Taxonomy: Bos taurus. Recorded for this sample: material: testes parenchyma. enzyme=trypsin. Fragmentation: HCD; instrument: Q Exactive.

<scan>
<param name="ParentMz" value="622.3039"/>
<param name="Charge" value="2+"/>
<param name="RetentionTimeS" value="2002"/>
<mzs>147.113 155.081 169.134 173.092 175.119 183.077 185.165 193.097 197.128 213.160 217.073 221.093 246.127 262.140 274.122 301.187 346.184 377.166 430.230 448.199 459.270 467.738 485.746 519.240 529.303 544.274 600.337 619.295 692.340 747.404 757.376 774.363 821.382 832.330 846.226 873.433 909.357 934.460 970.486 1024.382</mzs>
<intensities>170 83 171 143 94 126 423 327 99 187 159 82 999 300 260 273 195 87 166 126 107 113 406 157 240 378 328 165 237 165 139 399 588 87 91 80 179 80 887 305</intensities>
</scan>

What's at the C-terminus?
It is lysine (K).

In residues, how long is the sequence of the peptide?
It has 11 residues.

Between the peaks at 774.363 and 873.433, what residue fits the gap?
The gap equals 99.070 and corresponds to valine (V), which has a residue mass of 99.068.

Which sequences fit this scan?
C(cam)LPVTEPENGK - confident

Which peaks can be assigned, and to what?
246.127,a2
970.486,y9
485.746,y9++
774.363,y7
544.274,y5
274.122,b2
147.113,y1
873.433,y8

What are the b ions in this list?
b2.

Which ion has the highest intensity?
The peak at m/z 246.127 is a2: the first 2 residues (CL), charge 1+, minus CO.

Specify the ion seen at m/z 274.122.
m/z 274.122, ion b2, the first 2 residues (CL), charge 1+.